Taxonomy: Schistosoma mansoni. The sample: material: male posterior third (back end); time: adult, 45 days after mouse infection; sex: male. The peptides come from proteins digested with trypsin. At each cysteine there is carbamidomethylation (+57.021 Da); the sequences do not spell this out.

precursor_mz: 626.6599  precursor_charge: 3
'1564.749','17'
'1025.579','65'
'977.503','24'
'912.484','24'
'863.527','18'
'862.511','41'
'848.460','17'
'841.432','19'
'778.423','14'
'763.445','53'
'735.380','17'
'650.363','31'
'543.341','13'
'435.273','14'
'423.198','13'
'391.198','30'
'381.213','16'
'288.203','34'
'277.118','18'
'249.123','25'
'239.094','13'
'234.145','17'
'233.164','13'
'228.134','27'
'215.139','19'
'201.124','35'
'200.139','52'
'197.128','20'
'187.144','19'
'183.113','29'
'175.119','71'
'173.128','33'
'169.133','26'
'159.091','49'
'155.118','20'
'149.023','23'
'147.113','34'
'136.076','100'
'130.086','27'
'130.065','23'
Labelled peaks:
130.086	y1-NH3
147.113	y1
159.091	immonium W
173.128	a2
183.113	b2-H2O
201.124	b2
234.145	y2
381.213	y3
1564.749	y12
Top hit: VTLWDRPWLQSDFSK
Confidence: good, 90%
Mass error: +5.7 ppm; Bonds covered: 5 of 14; Neutral mass: 1876.958 Da